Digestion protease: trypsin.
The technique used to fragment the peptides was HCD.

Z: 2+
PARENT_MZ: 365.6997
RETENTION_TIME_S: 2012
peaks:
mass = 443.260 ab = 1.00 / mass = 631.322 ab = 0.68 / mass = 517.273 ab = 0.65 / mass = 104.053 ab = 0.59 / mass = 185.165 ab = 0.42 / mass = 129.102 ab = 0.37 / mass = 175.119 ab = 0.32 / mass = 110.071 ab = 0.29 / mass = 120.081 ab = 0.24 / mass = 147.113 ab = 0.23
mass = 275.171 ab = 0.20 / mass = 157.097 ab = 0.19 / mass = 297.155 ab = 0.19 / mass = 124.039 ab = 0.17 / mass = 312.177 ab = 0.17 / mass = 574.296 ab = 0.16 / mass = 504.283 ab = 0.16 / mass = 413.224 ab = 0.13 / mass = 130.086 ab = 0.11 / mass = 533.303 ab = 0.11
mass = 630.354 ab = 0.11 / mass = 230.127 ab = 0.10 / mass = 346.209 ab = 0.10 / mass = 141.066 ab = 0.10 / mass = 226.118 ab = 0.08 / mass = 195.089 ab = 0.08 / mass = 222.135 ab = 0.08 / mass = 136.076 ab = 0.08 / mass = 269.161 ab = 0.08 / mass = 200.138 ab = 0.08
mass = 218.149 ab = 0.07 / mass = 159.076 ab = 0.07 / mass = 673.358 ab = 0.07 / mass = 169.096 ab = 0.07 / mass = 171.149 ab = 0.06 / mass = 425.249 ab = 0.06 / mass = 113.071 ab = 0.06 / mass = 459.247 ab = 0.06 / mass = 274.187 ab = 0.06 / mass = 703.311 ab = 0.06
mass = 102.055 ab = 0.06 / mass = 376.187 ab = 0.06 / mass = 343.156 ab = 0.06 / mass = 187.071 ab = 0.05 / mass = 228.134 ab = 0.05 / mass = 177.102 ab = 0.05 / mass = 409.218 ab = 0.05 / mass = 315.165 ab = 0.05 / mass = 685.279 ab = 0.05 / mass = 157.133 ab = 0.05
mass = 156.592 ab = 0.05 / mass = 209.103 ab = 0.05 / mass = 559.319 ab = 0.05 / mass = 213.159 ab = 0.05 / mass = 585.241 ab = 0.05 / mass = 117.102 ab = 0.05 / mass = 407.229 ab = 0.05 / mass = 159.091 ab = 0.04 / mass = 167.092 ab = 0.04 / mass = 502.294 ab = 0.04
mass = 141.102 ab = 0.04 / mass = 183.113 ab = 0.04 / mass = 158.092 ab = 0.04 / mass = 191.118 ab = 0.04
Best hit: VGMPAGAK 0.99
Precursor error: +0.7 ppm
Explained intensity: 47%
Bond coverage: 7 of 7
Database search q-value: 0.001
Organism: Saccharomyces cerevisiae
Neutral mass: 729.385 Da
Ion assignments: immonium M 104.05, a2 129.10, y1-NH3 130.09, PA-CO internal 141.10, y1 147.11, b2 157.10, PA internal 169.10, y2-H2O 200.14, y2 218.15, y5(2+) 222.14, PAG internal 226.12, y3 275.17, PAGA internal 297.16, y4 346.21, y5 443.26, y6 574.30, y7 631.32